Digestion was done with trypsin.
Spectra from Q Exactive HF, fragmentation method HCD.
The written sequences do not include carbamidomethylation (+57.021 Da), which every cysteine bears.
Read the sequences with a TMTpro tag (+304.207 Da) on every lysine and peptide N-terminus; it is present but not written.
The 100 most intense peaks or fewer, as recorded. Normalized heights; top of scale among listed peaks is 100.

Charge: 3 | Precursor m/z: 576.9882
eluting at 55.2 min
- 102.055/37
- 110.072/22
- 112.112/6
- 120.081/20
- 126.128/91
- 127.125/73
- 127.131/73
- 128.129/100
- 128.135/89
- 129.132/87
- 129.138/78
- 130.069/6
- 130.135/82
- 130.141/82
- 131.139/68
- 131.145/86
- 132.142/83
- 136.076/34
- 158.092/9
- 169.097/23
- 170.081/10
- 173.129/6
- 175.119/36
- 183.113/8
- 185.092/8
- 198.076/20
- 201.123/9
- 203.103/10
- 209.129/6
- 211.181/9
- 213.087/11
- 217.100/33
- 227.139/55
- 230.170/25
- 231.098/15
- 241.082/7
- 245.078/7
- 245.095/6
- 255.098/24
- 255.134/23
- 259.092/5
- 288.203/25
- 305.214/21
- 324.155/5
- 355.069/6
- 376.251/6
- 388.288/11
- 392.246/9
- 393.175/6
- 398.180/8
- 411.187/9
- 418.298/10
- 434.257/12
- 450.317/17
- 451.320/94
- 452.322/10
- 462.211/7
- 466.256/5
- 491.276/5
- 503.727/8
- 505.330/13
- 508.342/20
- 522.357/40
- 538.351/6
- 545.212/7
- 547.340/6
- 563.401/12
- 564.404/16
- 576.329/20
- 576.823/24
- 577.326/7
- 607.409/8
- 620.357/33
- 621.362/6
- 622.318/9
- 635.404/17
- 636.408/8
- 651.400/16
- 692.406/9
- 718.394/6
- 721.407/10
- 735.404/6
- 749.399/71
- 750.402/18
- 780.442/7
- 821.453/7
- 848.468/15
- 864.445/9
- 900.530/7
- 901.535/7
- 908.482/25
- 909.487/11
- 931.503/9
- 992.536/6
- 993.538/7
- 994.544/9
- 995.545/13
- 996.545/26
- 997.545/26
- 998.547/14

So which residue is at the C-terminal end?
K = lysine.

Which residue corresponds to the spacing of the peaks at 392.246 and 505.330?
The gap amounts to 113.084; the matching residue is leucine or isoleucine (L/I) at residue mass 113.084.

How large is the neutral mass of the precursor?
Using (m/z − 1.00728) × 3, the mass is 1727.943 Da.

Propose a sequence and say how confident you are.
SLDEVTEEAK
Match probability: 99%
Could also be: none

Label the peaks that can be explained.
102.055  imm E
126.128  reporter ion
127.125  reporter ion
127.131  reporter ion
128.129  reporter ion
128.135  reporter ion
129.132  reporter ion
129.138  reporter ion
130.135  reporter ion
130.141  reporter ion
131.139  reporter ion
131.145  reporter ion
132.142  reporter ion
305.214  tag ion
392.246  b1
451.320  y1
452.322  y1 iso1
505.330  b2
522.357  y2
620.357  b3
621.362  b3 iso1
651.400  y3
721.407  a4
749.399  b4
750.402  b4 iso1
780.442  y4
848.468  b5
931.503  b6-H2O